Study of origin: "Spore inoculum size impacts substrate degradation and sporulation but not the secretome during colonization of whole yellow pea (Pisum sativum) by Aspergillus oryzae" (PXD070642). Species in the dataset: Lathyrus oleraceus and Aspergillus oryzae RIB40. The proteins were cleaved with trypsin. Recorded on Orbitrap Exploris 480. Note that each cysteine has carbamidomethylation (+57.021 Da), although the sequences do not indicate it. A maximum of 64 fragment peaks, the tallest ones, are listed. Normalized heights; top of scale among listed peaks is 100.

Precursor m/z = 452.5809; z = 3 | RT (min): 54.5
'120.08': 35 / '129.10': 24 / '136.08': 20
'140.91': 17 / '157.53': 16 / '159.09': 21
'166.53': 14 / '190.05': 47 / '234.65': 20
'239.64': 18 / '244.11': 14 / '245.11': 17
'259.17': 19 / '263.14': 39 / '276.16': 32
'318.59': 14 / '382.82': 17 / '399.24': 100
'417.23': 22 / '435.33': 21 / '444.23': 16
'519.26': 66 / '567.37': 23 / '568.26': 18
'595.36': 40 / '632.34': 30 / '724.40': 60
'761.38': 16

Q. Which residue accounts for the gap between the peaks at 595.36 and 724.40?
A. The distance between the peaks is 129.04, which fits the residue mass of glutamate (E), 129.04.

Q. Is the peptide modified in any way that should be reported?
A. No modification to report.

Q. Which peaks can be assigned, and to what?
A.
276.16: y2
519.26: y4
632.34: y5
761.38: y6
399.24: b3
595.36: b5
724.40: b6
129.10: y1-H2O
444.23: y3-H2O
239.64: b4-H2O²⁺
244.11: GW internal
159.09: immonium W

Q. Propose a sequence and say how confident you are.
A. ERLPVELGWEK
Posterior probability: 0.99

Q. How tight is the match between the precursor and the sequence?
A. Calculation gives m/z 452.5821, hence an error of -2.7 ppm.